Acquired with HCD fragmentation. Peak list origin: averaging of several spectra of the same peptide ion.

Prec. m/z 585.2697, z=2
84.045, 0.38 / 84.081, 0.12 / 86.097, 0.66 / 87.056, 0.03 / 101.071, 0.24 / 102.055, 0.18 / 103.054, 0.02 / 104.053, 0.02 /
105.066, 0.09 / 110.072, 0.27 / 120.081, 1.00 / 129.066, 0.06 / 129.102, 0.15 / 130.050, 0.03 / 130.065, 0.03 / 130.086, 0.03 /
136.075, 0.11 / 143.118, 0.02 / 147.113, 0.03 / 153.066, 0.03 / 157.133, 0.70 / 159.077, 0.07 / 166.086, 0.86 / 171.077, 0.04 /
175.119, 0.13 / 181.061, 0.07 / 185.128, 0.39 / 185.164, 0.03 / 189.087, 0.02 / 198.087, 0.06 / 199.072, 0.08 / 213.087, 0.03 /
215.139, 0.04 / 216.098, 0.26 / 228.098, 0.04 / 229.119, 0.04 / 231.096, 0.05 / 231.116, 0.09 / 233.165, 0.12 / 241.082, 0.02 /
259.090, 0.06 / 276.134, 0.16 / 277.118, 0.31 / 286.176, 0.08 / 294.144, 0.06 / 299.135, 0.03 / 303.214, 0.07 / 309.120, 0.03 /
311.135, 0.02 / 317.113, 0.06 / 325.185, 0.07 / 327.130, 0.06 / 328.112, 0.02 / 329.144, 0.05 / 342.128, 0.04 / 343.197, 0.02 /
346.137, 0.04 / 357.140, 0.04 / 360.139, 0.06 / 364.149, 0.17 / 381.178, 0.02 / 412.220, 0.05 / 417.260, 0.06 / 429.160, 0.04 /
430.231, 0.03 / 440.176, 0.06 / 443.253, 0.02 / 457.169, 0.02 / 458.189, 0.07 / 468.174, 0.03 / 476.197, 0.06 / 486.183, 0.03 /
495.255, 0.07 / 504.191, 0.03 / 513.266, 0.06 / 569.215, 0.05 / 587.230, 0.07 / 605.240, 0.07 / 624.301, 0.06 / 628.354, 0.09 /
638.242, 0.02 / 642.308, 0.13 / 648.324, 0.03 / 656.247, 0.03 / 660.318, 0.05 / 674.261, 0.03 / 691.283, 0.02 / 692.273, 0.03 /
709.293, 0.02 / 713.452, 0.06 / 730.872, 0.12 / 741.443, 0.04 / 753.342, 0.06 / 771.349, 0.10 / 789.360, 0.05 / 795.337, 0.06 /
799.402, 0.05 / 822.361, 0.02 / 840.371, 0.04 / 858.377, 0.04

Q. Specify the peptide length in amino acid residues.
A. Number of residues: 11.

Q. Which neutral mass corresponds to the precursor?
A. 1168.525 Da, where the mass equals 2 times (m/z − 1.00728).

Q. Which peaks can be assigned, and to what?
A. 120.081 imm. F; 166.086 y1+; 157.133 a2+; 86.097 imm. L/I; 185.128 b2+; 84.045 imm. E-H2O; 277.118 y2-NH3+; 216.098 int SQ; 101.071 imm. Q; 102.055 imm. E; 364.149 y3-NH3+; 276.134 y2-H2O+; 642.308 b7-H2O+; 771.349 b8-H2O+; 286.176 b3+; 159.077 int TG; 325.185 b4-H2O+; 294.144 y2+; 360.139 int TEE; 198.087 int SQ-H2O; 259.090 int EE; 513.266 b6-H2O+; 412.220 b5-H2O+; 789.360 b8+; 660.318 b7+; 231.096 int TE; 858.377 b9-H2O+; 171.077 int ST-H2O; 342.128 int TEE-H2O; 215.139 int LT; 430.231 b5+; 213.087 int TE-H2O; 241.082 int EE-H2O; 189.087 int ST; 381.178 y3+; 343.197 b4+

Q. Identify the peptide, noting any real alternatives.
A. ALTGSTEESQF, confident

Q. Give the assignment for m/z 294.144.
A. The signal at m/z 294.144 is annotated y2+: the last 2 residues (QF), charge 1+.

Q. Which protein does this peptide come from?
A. Isocitrate lyase (aceA, P0A9G6), residues 424 to 434.

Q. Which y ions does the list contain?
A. y1, y2 and y3.

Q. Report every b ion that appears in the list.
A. b2, b3, b4, b5, b7 and b8.